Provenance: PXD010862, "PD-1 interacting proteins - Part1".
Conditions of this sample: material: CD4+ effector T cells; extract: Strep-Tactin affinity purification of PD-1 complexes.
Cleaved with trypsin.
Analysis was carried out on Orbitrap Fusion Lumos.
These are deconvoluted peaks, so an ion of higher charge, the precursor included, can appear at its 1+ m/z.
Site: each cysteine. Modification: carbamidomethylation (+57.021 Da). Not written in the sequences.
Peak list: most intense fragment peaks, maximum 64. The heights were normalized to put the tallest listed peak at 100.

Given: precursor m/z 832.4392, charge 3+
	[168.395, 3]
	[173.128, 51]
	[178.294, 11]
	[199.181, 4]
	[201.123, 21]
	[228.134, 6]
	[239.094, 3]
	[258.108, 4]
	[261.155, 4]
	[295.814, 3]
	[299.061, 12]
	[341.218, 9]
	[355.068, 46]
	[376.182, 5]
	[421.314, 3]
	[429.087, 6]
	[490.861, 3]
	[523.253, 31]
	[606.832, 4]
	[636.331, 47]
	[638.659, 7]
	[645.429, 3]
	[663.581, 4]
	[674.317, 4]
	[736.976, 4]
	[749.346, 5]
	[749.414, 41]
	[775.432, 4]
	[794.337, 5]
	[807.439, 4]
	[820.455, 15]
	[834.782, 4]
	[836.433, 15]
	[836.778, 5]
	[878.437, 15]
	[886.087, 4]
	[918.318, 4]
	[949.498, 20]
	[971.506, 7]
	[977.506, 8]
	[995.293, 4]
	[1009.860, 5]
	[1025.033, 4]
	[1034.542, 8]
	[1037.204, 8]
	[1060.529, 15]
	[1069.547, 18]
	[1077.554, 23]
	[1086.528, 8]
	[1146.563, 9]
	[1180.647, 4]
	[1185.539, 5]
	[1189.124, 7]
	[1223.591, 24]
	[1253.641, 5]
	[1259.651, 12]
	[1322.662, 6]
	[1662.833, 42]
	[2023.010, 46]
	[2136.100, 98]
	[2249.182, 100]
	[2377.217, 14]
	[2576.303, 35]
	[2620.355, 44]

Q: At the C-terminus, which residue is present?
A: Lysine [K].

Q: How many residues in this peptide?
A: A total of 21 residues.

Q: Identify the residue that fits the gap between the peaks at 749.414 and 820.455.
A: The gap comes to 71.041. The residue that fits is alanine (A), residue mass 71.037.

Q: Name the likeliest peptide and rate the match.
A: SLDLLEQQHQLIQEALIFDNK
Match confidence: firm
Close rivals: none close

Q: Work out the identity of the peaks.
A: 173.128: a2, 201.123: b2, 261.155: y2, 376.182: y3, 523.253: y4, 636.331: y5, 749.414: y6, 820.455: y7, 949.498: y8, 977.506: y16(2+), 1025.033: y17-H2O(2+), 1060.529: y9-NH3, 1077.554: y9

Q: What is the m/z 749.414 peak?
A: The ion y6 accounts for m/z 749.414: the last 6 residues (LIFDNK), charge 1+.

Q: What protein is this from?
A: Alpha-actinin-4 (Actn4, P57780), residues 704 to 724.